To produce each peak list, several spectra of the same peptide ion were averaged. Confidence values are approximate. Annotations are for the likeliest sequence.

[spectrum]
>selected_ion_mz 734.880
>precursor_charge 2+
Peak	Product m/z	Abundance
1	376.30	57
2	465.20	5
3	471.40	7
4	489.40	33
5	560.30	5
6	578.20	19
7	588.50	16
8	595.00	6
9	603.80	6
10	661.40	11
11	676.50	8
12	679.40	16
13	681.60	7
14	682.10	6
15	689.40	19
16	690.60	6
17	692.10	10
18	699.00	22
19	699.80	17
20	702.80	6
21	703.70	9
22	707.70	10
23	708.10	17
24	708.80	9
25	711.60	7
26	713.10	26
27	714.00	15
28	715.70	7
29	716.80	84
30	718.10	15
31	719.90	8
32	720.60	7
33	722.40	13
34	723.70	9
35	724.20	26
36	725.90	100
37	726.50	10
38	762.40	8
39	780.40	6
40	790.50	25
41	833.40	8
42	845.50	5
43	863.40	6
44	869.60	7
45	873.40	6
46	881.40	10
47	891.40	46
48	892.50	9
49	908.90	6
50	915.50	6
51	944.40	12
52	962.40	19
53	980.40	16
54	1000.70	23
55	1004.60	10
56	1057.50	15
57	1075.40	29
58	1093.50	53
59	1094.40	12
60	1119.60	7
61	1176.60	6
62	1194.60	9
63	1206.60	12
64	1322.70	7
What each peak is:
725.90	precursor-H2O^2
376.30	y(3)
1093.50	b(10)
891.40	y(8)
489.40	y(4)
1075.40	b(10)-H2O
790.50	y(7)
962.40	b(9)-H2O
689.40	y(6)
578.20	b(5)
679.40	b(6)
588.50	y(5)
980.40	b(9)
1094.40	b(10) isotope
1206.60	y(11)
661.40	b(6)-H2O
881.40	b(8)
1004.60	y(9)
892.50	y(8) isotope
1194.60	b(11)
762.40	b(7)-H2O
1119.60	y(10)
1322.70	b(12)
471.40	y(4)-H2O
603.80	y(11)^2
1176.60	b(11)-H2O
863.40	b(8)-H2O
873.40	y(8)-H2O
780.40	b(7)
690.60	y(6) isotope
465.20	b(4)
Leading candidate: DFSDLTTTVLTQK
Estimated confidence: 99%
Alternatives: -
Theoretical neutral mass: 1467.7457 Da
Matched intensity: 57%
Organism: Schizosaccharomyces pombe
Order taken from the database: D1-F2

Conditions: The specimen is from Schizosaccharomyces pombe. Fragmentation | CID. The fragment scans are low resolution (about ±0.5 m/z).